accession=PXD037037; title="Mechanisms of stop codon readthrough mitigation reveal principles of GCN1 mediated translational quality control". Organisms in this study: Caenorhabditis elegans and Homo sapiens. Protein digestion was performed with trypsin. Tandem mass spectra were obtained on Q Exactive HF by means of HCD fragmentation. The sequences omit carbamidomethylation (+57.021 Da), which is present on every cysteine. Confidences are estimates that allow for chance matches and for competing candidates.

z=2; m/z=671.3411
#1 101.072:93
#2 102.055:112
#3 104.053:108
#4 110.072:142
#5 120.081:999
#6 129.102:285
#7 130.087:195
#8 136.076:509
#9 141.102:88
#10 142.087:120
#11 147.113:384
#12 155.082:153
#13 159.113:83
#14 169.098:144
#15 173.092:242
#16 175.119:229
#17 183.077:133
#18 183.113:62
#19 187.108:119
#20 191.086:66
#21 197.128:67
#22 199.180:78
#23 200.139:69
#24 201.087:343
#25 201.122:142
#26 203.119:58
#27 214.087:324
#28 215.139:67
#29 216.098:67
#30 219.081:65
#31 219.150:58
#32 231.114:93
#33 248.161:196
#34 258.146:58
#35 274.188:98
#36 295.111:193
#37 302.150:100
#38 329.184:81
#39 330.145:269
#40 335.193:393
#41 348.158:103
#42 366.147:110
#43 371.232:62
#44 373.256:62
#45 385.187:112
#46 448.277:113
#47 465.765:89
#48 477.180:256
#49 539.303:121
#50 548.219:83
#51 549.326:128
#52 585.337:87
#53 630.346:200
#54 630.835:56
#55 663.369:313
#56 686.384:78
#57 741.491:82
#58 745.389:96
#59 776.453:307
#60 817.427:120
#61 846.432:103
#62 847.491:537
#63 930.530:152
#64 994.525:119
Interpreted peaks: 147.113: y1; 248.161: y2; 335.193: y3; 448.277: y4; 549.326: y5; 663.369: y6; 776.453: y7; 847.491: y8; 994.525: y9; 201.087: b2; 348.158: b3; 129.102: y1-H2O; 130.087: y1-NH3; 930.530: y9-CH4SO; 183.077: b2-H2O; 330.145: b3-H2O; 477.180: b4-H2O; 548.219: b5-H2O; 102.055: a1; 173.092: a2; 183.113: int. LS-H2O; 191.086: int. M(+15.99)A-CO; 197.128: int. TL-H2O; 201.122: int. LS; 215.139: int. TL; 216.098: int. NT; 219.081: int. M(+15.99)A; 295.111: int. FM(+15.99); 329.184: int. LNT; 366.147: int. AFM(+15.99); 104.053: Imm-M; 120.081: Imm-F
Hits: {"EAFM(+15.99)ALNTLSTK": "secure"}
Modified residues: oxidation on M4 | Theoretical neutral mass: 1340.6646 Da | Explained intensity: 63% | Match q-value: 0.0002 | Measured neutral mass: 1340.668 Da | Residues whose order the peaks leave open: E1-A2